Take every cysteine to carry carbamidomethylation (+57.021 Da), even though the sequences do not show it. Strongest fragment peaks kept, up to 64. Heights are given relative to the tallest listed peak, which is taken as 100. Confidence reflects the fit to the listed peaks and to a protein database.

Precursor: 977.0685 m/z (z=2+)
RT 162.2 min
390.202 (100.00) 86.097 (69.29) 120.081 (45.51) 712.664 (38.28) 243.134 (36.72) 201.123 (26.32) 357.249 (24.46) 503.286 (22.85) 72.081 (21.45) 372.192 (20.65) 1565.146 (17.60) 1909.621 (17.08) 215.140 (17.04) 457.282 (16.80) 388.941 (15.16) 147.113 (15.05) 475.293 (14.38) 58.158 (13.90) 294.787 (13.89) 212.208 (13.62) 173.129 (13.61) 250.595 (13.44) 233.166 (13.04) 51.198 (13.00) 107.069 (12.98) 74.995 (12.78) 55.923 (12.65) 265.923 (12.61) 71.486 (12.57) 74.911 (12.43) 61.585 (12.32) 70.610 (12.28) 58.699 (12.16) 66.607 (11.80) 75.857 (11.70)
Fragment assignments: y(1) +K at 147.113 | y(3) +PI at 357.249 | b(2) +EI at 243.134 | b(3) +F at 390.202 | b(4) +I at 503.286 | b(3)-18 at 372.192 | a(2) at 215.140 | a(4) at 475.293 | int(IS-28) at 173.129 | int(IS) at 201.123 | immonium L/I at 86.097 | immonium F at 120.081
Best match: EIFISQPILLELEAPIK
Certainty: probable, 90%
Other possibilities: none close
Modified residues: none
Chemical formula: C93H153N19O26
Calculated monoisotopic mass: 1952.1234 Da
Explained intensity: 54%
Bond coverage: 5 of 16
Organism: Cryptococcus neoformans
Observed mass: 1952.122 Da
Order not shown by the fragments: E1-I2, S5-A14, P15-I16

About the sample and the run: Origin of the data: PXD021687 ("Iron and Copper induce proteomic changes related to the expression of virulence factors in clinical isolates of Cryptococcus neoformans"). Species sampled: Cryptococcus neoformans VNI. Sample conditions: strain: clinical isolate 2807 (VNI); material: cytoplasmic protein extract of yeast cells; medium: minimal medium. Digestion: trypsin. Spectra were acquired on Q Exactive HF.